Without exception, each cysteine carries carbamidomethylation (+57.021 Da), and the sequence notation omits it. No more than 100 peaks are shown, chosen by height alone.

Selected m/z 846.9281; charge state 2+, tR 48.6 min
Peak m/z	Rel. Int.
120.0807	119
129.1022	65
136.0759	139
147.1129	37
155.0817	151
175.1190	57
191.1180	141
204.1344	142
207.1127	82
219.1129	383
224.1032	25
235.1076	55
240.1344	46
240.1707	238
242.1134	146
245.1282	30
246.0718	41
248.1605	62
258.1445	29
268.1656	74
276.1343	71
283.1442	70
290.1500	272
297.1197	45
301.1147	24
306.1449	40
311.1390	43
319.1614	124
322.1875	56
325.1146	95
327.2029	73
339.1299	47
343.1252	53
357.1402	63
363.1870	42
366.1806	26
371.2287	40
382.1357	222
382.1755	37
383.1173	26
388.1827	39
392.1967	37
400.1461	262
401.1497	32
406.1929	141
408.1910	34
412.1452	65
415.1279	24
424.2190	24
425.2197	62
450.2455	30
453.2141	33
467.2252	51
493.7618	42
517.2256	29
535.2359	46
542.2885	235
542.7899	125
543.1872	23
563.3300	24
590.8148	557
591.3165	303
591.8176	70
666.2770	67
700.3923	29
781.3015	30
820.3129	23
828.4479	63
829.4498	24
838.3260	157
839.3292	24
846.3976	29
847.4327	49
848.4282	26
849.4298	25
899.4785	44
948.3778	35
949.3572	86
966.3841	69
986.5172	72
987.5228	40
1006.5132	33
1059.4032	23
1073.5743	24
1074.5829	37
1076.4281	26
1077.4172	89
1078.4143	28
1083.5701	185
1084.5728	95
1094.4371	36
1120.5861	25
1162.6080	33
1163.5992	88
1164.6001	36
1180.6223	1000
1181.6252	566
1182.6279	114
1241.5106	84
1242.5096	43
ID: (carb)-DSPGIPPSAGAHQLFR
ID confidence: 0.99
Theoretical neutral mass: 1691.8380 Da; Precursor mass error: +2.2 ppm; Matched intensity: 55%; Bond coverage: 12 of 15; Source protein: Ribosomal protein S6 kinase alpha-1 (RPS6KA1, Q15418); Measured neutral mass: 1691.842 Da; Stretches of unproven order: D1-S2, G10-A11, Q13-L14
Ion assignments: 175.1190 (y1); 322.1875 (y2); 563.3300 (y4); 700.3923 (y5); 828.4479 (y7); 899.4785 (y8); 450.2455 (y8(2+)); 986.5172 (y9); 493.7618 (y9(2+)); 1083.5701 (y10); 542.2885 (y10(2+)); 1180.6223 (y11); 590.8148 (y11(2+)); 246.0718 (b2); 343.1252 (b3); 400.1461 (b4); 1162.6080 (y11-18); 1163.5992 (y11-17); 325.1146 (b3-18); 382.1357 (b4-18); 155.0817 (internal PG); 224.1032 (internal SPG-18); 242.1134 (internal SPG); 268.1656 (internal PGI); 120.0807 (immonium F); 401.1497 (b4 13C); 542.7899 (y10(2+) 13C); 591.3165 (y11(2+) 13C); 591.8176 (y11(2+) 13C2); 829.4498 (y7 13C); 987.5228 (y9 13C); 1084.5728 (y10 13C); 1164.6001 (y11-17 13C); 1181.6252 (y11 13C); 1182.6279 (y11 13C2)

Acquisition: The sample is from Homo sapiens. Conditions of this sample: clinical group: histologically normal; time: adult; material: CD4+ T cells; extract: basic reversed-phase peptide fractionation; method: basic reversed-phase fractionation, LTQ Orbitrap Elite; fraction: 11. Peptides were generated by digestion with trypsin. Peptides were fragmented with HCD.